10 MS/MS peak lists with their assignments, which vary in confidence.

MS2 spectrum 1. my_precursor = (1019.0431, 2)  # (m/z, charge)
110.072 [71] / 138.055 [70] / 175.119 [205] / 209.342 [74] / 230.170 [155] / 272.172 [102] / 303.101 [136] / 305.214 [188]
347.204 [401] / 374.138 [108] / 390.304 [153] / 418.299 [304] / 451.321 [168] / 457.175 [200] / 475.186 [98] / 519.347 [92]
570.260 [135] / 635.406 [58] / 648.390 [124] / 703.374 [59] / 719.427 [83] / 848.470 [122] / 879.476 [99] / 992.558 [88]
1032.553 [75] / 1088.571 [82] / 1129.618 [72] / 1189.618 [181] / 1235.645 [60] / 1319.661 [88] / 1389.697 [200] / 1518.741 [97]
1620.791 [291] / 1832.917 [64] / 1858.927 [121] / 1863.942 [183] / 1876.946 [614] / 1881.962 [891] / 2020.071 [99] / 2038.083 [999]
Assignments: y3 347.204, b1 418.299, y1 175.119, y13 1389.697, intact tag 305.214, y11 1189.618, a1 390.304, b3 648.390, b5 848.470, y14 1518.741, b2 519.347, b4 719.427, y10 1088.571, b7-H2O 1032.553, b9 1235.645, y6 703.374
Candidates, best first:
1. (tmtpro)-LTEAETTANVLQDATR, 99%
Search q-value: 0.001 | Precursor neutral mass: 2036.072 Da | Termini: one end was not made by the enzyme

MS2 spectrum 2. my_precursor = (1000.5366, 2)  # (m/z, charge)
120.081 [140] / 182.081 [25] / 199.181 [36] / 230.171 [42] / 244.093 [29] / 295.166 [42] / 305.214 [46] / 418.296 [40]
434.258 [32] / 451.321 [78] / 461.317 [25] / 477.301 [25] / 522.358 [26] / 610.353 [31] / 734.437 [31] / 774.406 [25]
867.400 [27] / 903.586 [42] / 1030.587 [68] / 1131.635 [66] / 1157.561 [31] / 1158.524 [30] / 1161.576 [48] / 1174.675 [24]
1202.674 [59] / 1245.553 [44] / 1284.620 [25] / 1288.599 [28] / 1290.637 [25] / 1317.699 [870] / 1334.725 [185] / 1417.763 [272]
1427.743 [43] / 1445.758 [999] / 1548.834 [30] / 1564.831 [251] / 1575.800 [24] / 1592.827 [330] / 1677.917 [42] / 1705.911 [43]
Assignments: b10 1445.758, b9 1317.699, b11 1592.827, a10 1417.763, a11 1564.831, immonium F 120.081, b6 1030.587, b7 1131.635, b8 1202.674, intact tag 305.214, b10-H2O 1427.743, b12 1705.911, a12 1677.917, y2 295.166, internal DQ 244.093, b1 461.317, y1 182.081, a8 1174.675, b11-NH3 1575.800
Candidates, best first:
1. (tmtpro)-RPELTETADQFILY, 99%
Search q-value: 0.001 | Precursor neutral mass: 1999.059 Da | Termini: one end was not made by the enzyme

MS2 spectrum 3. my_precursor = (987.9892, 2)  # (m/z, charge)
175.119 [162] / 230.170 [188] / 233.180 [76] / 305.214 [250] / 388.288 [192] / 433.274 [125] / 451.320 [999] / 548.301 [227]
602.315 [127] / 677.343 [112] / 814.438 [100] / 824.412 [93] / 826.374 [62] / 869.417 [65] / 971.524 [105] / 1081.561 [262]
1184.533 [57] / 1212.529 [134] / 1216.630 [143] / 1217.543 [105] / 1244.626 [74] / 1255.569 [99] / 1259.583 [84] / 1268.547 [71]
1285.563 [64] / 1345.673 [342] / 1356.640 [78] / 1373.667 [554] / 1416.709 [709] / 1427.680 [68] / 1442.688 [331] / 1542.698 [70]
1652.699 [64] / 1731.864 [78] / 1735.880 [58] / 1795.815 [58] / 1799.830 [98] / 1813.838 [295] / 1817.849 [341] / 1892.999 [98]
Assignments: y1 451.320, b8 1373.667, a8 1345.673, b6 1081.561, intact tag 305.214, b2 548.301, a7 1216.630, y2 602.315, b1 433.274, b3 677.343, b4 824.412, b8-NH3 1356.640, b7 1244.626, y9 1542.698, y8 1427.680
Candidates, best first:
1. [+304.2071]-QDEFTRYEC[+47.9847]K[+304.2071], 40%
Precursor neutral mass: 1973.964 Da

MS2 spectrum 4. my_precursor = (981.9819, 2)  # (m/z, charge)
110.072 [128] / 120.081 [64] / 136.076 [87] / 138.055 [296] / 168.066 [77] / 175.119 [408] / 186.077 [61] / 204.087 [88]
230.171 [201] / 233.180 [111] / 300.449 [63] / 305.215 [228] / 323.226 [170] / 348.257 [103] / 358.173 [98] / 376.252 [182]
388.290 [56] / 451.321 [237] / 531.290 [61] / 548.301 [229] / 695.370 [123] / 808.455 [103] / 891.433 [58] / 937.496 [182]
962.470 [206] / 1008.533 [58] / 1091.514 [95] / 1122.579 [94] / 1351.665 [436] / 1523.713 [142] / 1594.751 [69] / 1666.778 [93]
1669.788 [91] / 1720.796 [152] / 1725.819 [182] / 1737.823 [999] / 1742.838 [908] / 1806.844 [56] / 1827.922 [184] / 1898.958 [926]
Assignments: y11-CH4SO 1351.665, y1 175.119, b3 548.301, intact tag 305.215, y8-CH4SO 962.470, b6 937.496, b1 376.252, y13-CH4SO 1523.713, b4 695.370, a1 348.257, b5 808.455, y9-CH4SO 1091.514, b8 1122.579, immonium Y 136.076, immonium F 120.081, y4 531.290, y7-CH4SO 891.433, b7 1008.533
Candidates, best first:
1. (tmtpro)-AGDFLEANYM(ox)NLQ(deam)R, 80%
2. (tmtpro)-AGDFLEANYM(ox)N(deam)LQR, 15%
Same sequence; the site is what is uncertain.
Precursor neutral mass: 1961.949 Da

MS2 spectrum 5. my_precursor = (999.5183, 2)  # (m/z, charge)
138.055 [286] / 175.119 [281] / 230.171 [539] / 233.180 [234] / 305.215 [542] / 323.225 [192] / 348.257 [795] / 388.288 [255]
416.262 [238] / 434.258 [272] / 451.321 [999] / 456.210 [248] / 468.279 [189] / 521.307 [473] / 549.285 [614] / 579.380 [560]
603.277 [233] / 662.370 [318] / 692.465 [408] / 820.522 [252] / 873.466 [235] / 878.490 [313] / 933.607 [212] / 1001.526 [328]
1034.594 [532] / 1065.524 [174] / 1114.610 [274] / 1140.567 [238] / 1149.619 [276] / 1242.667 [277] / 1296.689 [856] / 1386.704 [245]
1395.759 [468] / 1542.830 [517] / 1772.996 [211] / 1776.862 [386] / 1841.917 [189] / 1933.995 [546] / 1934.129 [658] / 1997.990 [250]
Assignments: y1 451.321, y8 1296.689, intact tag 305.215, y6 1034.594, y10 1542.830, y9 1395.759, y5 878.490, y7 1149.619, b1 456.210, b2 603.277
Candidates, best first:
1. [+304.2071]-C[+47.9847]FVFDRPTNDK[+304.2071], 40%
Precursor neutral mass: 1997.022 Da

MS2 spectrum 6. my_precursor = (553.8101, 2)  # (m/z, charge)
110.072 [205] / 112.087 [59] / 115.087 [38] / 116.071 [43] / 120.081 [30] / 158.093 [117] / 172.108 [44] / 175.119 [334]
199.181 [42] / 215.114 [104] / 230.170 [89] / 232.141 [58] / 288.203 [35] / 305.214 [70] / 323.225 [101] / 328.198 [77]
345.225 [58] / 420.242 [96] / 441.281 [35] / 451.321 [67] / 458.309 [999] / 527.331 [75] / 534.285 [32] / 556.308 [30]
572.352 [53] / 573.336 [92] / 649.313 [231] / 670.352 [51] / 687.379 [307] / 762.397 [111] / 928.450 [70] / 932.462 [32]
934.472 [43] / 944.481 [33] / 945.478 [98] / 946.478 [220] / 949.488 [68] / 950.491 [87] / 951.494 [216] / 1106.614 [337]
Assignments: y4 458.309, precursor 1106.614, y1 175.119, y6 687.379, b3 649.313, y1-NH3 158.093, b4 762.397, y2-NH3 215.114, b1 420.242, y5 573.336, y3-NH3 328.198, intact tag 305.214, immonium R-NH3 112.087, y2 232.141, y3 345.225, y6-NH3 670.352, y4-NH3 441.281, b2 534.285, y5-NH3 556.308
Candidates, best first:
1. (tmtpro)-DNN(deam)LLGR, 99%
Precursor neutral mass: 1105.606 Da

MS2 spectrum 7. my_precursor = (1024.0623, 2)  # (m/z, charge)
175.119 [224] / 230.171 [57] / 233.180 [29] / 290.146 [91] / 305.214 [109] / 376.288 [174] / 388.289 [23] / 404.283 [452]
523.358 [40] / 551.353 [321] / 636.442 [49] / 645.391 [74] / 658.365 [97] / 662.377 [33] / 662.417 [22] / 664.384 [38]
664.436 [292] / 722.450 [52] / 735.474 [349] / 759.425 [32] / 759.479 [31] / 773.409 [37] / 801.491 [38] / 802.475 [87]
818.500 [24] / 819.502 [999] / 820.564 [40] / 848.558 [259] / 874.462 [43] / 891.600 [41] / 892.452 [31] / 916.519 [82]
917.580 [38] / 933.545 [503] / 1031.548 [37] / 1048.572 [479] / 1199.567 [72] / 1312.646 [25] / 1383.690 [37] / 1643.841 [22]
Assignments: y4 819.502, y5 933.545, y6 1048.572, b1 404.283, b4 735.474, b2 551.353, b3 664.436, b5 848.558, y1 175.119, a1 376.288, intact tag 305.214, y2 290.146, y4-NH3 802.475, y5-NH3 916.519, internal PK[+304.2071]D 645.391, y7 1199.567, y3 722.450, a3 636.442, a5 820.564, a2 523.358, y4-H2O 801.491, y9 1383.690, y6-NH3 1031.548, y8 1312.646, y11 1643.841
Candidates, best first:
1. [+304.2071]-VFLALC[+47.9847]DNPK[+304.2071]DR, 40%
Precursor neutral mass: 2046.110 Da

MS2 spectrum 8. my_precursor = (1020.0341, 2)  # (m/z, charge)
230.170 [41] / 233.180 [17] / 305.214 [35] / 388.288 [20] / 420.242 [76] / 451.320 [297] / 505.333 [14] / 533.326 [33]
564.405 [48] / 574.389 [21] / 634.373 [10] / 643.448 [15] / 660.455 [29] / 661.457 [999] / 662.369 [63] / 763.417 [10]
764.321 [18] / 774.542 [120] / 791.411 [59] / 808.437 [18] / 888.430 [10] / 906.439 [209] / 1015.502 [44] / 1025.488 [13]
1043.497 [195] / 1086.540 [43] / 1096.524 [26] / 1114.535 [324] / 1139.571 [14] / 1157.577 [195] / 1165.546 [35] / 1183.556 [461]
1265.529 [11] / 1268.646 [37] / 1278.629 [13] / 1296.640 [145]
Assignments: y3 661.457, b7 1114.535, y1 451.320, b5 906.439, b6 1043.497, y4 774.542, b1 420.242, b3 662.369, b4 791.411, y2 564.405, a6 1015.502, a7 1086.540, intact tag 305.214, b2 533.326, b7-H2O 1096.524, y3-H2O 643.448, a2 505.333, b6-H2O 1025.488, b8 1265.529, b5-H2O 888.430, a3 634.373, a4 763.417
Candidates, best first:
1. [+304.2071]-DLEEDHAC[+47.9847]IPIK[+304.2071], 40%
Precursor neutral mass: 2038.054 Da

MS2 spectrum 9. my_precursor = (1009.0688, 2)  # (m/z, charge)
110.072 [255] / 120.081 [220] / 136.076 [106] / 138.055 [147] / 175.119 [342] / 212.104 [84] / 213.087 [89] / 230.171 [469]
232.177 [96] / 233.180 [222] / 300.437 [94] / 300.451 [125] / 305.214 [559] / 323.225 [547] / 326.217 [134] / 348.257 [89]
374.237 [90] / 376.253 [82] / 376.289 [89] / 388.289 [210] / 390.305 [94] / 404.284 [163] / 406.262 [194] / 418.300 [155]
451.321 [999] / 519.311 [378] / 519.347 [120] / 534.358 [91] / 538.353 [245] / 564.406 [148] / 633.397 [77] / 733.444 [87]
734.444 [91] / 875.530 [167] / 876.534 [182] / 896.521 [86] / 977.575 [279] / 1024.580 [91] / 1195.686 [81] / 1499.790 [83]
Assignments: y1 451.321, intact tag 305.214, b2 519.311, y2 538.353, b1 404.284, y7 1024.580, a1 376.289, b4 733.444, y5 896.521
Candidates, best first:
1. (tmtpro)-VDLTM(ox)LGAMQVSK(tmtpro), 98%
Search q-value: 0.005 | Precursor neutral mass: 2016.123 Da | Termini: one end was not made by the enzyme

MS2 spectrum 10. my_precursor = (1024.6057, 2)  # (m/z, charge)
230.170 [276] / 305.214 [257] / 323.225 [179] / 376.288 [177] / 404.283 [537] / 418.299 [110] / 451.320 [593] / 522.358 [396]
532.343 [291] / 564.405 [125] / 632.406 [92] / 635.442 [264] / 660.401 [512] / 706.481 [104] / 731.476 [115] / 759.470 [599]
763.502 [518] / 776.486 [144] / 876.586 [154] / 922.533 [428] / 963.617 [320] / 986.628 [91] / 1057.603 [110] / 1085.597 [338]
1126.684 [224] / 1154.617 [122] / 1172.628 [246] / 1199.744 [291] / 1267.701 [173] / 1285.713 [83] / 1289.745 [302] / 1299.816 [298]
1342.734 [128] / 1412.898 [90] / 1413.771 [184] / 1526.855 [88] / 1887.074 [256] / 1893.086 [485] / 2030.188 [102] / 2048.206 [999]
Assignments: precursor 2048.206, b4 759.470, y1 451.320, b1 404.283, y5 763.502, b3 660.401, b5 922.533, y2 522.358, b6 1085.597, y7 963.617, y9 1289.745, b2 532.343, y3 635.442, intact tag 305.214, b7 1172.628, y8 1126.684, b10 1413.771, a1 376.288, b8-H2O 1267.701, y6 876.586, b9 1342.734, b7-H2O 1154.617, a4 731.476, a6 1057.603, y4 706.481, a3 632.406, b11 1526.855, b8 1285.713
Candidates, best first:
1. (tmtpro)-VQQVYYSIGALAK(tmtpro), 99%
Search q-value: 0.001 | Precursor neutral mass: 2047.197 Da | Termini: one end was not made by the enzyme

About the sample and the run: Sample from Homo sapiens. Cleaved with trypsin. Spectra from Q Exactive HF-X. Fragments with a clear isotope pattern were recalculated as singly charged ions.